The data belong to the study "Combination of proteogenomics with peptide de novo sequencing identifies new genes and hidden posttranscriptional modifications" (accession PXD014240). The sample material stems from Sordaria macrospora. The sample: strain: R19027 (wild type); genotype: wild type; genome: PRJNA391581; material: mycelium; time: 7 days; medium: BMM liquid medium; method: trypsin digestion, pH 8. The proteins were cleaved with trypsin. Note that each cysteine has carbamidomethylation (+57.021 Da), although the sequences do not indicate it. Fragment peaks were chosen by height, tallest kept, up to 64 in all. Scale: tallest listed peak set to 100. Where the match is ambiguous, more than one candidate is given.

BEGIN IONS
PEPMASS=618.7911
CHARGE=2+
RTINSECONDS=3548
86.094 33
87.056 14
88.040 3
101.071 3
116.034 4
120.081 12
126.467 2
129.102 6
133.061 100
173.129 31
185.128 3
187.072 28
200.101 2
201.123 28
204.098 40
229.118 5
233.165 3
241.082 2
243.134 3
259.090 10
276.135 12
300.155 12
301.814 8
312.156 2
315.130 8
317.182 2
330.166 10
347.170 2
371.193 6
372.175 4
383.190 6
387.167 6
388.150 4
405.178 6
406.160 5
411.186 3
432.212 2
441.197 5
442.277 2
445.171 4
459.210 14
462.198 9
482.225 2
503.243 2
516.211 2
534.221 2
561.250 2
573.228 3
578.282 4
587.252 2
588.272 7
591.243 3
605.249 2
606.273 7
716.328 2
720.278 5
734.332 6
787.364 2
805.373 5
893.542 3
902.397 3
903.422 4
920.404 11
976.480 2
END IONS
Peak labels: 133.061 y1 +N | 204.098 y2 +A | 317.182 y3 +I | 432.212 y4 +D | 503.243 y5 +A | 201.123 b2 +SL | 330.166 b3 +E | 459.210 b4 +E | 606.273 b5 +F | 734.332 b6 +Q | 805.373 b7 +A | 920.404 b8 +D | 116.034 y1-NH3 | 187.072 y2-NH3 | 300.155 y3-NH3 | 312.156 b3-H2O | 441.197 b4-H2O | 588.272 b5-H2O | 716.328 b6-H2O | 787.364 b7-H2O | 902.397 b8-H2O | 173.129 a2 | 578.282 a5 | 185.128 internal IA | 200.101 internal QA | 229.118 internal DI | 241.082 internal EE-H2O | 243.134 internal LE | 259.090 internal EE | 276.135 internal FQ | 315.130 internal QAD | 347.170 internal FQA | 371.193 internal ADIA | 372.175 internal LEE | 387.167 internal EFQ-H2O | 388.150 internal EEF-H2O | 405.178 internal EFQ | 406.160 internal EEF | 462.198 internal FQAD | 534.221 internal EEFQ | 87.056 Imm-N | 88.040 Imm-D | 101.071 Imm-Q | 120.081 Imm-F
Best candidate: SLEEFQADIAN
How sure: very high
PTMs: none | Elemental formula: C53H81N13O21 | Calculated mass: 1235.5670 Da | Precursor mass error: +0.5 ppm | Matched intensity: 82% | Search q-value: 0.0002 | Organism: Sordaria macrospora | Observed mass: 1235.568 Da | Termini: one end was not made by the enzyme | Residues whose order the peaks leave open: S1-L2